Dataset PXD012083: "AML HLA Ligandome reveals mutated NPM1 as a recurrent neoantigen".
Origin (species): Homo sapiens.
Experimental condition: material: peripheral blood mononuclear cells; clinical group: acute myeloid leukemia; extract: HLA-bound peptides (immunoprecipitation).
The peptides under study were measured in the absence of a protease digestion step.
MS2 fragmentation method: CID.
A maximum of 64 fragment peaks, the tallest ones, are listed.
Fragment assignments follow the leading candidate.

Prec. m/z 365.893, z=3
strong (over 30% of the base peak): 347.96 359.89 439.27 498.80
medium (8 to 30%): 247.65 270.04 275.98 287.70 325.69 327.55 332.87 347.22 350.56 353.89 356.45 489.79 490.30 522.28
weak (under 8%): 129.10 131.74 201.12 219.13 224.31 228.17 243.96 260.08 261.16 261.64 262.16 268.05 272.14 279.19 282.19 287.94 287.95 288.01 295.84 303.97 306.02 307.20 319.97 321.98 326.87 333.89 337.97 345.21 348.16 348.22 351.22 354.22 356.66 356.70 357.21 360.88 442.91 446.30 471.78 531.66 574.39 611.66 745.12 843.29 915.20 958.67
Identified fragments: y2 +TV (219.13); y4 +VK (446.30); y5 +K (574.39); y5++ (287.70); y8+++ +RLH (327.55); b2 +DR (272.14); b4 +LH (522.28); b4++ (261.64); b5++ +K (325.69); b7++ +VK (439.27); b8++ +T (489.79); y2-H2O (201.12); y5-NH3++ (279.19); precursor-H2O+++ (359.89); b8++ iso1 (490.30)
Suggested sequence: DRLHKVKTV
Confidence: firm
Modifications: none
Molecular formula: C48H86N16O13
Calculated mass: 1094.6560 Da
Explained intensity: 31%
Bond coverage: 6 of 8
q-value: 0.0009
Species: Homo sapiens
Measured neutral mass: 1094.657 Da